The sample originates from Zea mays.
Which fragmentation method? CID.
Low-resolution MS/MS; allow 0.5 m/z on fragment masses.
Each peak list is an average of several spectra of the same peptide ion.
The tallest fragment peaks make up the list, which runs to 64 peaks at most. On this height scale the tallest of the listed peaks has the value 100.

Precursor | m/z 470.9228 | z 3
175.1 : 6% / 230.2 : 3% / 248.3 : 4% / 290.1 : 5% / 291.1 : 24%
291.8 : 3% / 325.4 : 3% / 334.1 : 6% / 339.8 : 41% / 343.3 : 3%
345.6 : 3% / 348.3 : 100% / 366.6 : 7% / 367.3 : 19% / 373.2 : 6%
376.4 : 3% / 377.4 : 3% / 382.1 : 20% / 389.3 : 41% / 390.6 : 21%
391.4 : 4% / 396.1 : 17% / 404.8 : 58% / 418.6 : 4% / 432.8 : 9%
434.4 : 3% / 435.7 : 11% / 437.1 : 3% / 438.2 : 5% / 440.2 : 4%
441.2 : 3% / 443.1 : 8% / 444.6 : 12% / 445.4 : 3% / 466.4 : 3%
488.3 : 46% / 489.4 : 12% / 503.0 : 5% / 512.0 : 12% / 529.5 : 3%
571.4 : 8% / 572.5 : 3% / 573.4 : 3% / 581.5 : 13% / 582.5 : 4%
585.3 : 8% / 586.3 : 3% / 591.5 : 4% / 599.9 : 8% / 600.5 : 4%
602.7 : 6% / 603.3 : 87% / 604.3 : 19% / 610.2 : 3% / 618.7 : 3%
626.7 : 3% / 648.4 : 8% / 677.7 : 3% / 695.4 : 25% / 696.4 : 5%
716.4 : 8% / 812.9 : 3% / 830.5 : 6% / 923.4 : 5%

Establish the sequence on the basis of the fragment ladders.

The neutral mass of the precursor (m/z 470.9228, 3+) is 1409.747 Da.

y series from the C-terminal end, starting value H2O + H+ (19.018):
y1 175.1: +156.1 = R
y2 290.1: +115.0 = D
y3 389.3: +99.2 = V
y4 488.3: +99.0 = V
y5 603.3: +115.0 = D
y6 716.4: +113.1 = L/I
y7 830.5: +114.1 = N
From the final y ion to the full peptide (MH+): 580.3 = an unresolved gap

b series, N-terminal residue first, counted from a proton (1.007):
b1 367.3: +366.3 = H with the terminal +229.16
b2 466.4: +99.1 = V
b3 581.5: +115.1 = D
b4 695.4: +113.9 = N
b6 923.4: +228.0 = a gap that may be D + L/I, or E + V, or M + P, or N + N (this step gives no order)

The peptide comes out as (+229.16)-HVDNLDVVDR, calculated mass 1409.747 Da. The steps do not tell L from I, so the letters chosen there are not shown by the ladders.

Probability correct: 0.99
Fragment annotation:
- y1, 175.1
- y2, 290.1
- y3, 389.3
- y4, 488.3
- y5, 603.3
- y6, 716.4
- y7, 830.5
- b1, 367.3
- b2, 466.4
- b3, 581.5
- b3^2, 291.1
- b4, 695.4
- b4^2, 348.3
- b5^2, 404.8
- b6, 923.4
- b7^2, 512.0
- b5-H2O^2 or b5-NH3^2, 396.1
- y4+i, 489.4
- b3+i, 582.5
- y5+i, 604.3
- b4+i, 696.4